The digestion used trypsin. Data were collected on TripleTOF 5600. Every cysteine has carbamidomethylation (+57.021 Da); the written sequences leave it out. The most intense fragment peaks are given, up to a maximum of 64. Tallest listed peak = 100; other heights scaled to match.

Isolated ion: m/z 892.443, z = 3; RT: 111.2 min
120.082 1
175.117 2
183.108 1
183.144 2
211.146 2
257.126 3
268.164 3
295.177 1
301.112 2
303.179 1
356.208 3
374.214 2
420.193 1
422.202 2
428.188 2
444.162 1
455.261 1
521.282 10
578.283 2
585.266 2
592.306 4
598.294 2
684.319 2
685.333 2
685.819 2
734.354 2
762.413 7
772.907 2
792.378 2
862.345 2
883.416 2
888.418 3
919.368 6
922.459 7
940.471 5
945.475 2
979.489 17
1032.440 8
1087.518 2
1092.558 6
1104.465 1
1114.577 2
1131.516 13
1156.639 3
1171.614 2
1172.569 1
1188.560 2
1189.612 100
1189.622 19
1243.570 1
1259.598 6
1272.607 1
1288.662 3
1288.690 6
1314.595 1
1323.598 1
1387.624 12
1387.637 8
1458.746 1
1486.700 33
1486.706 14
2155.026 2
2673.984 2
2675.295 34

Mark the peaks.
y1 +R (175.117), y2 +Q (303.179), y3 +A (374.214), y4 +F (521.282), y7 +GLA (762.413), y8 +C (922.459), y9 +G (979.489), y10 +L (1092.558), y11 +P (1189.612), y12 +V (1288.690), y15++ +GAQ (772.907), y22++ (1114.577), b3 +DAN (301.112), b8 (862.345), b9 +G (919.368), b10 +I (1032.440), b11 +V (1131.516), b12 +G (1188.560), b13 +A (1259.598), b14 +Q (1387.637), b15 +V (1486.706), b16++ +P (792.378), b22 (2155.026), y11-NH3 (1172.569), b14-NH3++ (685.819), prec (2675.295), int. GAQ (257.126), int. PLG (268.164), imm(F) (120.082)

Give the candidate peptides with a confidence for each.
DANFYGGHGIVGAQVPLGCGLAFAQR, probability 0.99

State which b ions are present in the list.
b3, b8, b9, b10, b11, b12, b13, b14, b15, b16 and b22.

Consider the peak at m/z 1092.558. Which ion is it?
The ion y10 accounts for m/z 1092.558: the last 10 residues (LGCGLAFAQR), charge 1+.

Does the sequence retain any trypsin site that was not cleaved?
No site was missed.